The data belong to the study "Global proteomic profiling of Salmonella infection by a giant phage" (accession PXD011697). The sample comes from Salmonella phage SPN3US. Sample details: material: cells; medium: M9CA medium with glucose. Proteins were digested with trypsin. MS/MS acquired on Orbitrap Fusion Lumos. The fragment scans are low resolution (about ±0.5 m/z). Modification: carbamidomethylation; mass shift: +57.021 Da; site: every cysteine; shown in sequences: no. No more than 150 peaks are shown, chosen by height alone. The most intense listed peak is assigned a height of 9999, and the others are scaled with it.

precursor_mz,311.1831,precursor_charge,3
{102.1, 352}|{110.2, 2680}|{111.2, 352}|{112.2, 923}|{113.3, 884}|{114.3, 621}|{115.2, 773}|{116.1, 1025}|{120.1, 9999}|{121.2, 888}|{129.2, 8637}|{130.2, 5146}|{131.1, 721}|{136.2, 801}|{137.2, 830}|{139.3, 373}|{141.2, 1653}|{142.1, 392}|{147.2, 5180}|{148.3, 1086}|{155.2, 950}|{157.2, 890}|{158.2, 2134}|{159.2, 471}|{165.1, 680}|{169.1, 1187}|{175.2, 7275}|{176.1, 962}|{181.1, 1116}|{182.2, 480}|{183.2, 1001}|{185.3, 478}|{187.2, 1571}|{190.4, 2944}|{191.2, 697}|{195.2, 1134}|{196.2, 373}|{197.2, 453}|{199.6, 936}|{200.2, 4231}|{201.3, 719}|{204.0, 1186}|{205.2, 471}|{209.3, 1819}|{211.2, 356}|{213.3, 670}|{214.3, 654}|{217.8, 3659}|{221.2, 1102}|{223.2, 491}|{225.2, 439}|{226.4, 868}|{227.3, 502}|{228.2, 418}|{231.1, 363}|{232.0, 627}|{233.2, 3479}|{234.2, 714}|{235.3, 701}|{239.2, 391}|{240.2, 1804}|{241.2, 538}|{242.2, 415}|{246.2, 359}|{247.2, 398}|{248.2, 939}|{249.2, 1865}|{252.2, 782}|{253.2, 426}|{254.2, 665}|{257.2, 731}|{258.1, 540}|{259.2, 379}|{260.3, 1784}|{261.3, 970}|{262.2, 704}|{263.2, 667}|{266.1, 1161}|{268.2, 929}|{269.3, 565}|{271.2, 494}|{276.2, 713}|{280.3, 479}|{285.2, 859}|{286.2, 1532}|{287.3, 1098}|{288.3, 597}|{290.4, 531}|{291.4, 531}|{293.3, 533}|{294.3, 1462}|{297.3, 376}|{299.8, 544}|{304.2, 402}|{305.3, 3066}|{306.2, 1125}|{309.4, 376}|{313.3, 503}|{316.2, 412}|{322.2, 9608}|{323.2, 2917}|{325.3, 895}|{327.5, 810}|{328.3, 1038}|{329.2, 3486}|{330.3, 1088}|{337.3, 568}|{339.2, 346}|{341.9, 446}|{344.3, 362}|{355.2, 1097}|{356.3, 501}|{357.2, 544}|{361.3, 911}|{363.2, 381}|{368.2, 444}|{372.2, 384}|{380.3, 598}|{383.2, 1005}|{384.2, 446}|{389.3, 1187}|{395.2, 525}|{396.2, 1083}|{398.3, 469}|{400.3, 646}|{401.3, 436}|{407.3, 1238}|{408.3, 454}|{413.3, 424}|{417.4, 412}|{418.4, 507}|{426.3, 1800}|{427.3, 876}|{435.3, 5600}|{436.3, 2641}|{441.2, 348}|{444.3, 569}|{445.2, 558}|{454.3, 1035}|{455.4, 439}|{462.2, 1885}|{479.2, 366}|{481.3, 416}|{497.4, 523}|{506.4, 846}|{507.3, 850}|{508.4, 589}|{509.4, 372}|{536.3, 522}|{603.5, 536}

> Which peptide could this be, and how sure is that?
AKEPALFR
Est. probability: 98%

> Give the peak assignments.
imm. F 120.1
y1-H2O+ 157.2
y1-NH3+ 158.2
y1+ 175.2
b2+ 200.2
b5++ 249.2
y2+ 322.2
b3+ 329.2
b4+ 426.3
y3+ 435.3
b5+ 497.4
y4+ 506.4

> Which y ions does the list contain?
y1, y2, y3 and y4.

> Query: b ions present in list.
b2, b3, b4 and b5.

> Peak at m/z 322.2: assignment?
The peak at m/z 322.2 comes from y2+, that is, the last 2 residues (FR), charge 1+.

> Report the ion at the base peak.
m/z 120.1 is due to imm. F, that is, the immonium ion of phenylalanine.